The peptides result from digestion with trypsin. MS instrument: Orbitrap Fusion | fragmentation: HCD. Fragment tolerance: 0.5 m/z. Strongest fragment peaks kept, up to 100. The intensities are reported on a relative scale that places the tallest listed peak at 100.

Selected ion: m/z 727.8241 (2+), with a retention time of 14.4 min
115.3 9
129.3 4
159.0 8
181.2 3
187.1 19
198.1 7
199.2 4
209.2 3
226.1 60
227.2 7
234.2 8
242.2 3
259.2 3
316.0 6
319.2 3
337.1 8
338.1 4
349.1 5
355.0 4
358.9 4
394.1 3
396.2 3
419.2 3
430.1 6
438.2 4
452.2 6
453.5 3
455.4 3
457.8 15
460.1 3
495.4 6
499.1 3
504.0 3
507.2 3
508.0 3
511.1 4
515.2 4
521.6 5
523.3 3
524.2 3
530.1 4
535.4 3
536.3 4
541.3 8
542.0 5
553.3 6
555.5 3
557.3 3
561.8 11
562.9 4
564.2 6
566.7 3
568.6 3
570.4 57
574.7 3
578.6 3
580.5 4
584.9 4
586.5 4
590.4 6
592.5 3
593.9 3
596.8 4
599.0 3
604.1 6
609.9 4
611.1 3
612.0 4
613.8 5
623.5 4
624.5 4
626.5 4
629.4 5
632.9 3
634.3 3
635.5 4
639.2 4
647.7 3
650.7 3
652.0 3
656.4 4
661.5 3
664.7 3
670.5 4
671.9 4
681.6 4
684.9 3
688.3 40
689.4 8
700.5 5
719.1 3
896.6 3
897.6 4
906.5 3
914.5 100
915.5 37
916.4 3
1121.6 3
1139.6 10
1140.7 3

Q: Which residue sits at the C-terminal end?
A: K = lysine.

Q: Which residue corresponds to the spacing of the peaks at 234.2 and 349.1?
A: The separation is 114.9, consistent with aspartate (D) at residue mass 115.0.

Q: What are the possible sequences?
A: GEEPQPEPNQDSK (confident)

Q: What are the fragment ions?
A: 914.5 is y8, 570.4 is y10^2, 688.3 is y6, 915.5 is y8 iso1, 187.1 is b2, 457.8 is y8^2, 1139.6 is y10, 234.2 is y2, 159.0 is a2, 689.4 is y6 iso1, 541.3 is b5, 316.0 is b3, 349.1 is y3, 524.2 is b5-NH3, 523.3 is b5-H2O, 1140.7 is y10 iso1, 1121.6 is y10-H2O, 896.6 is y8-H2O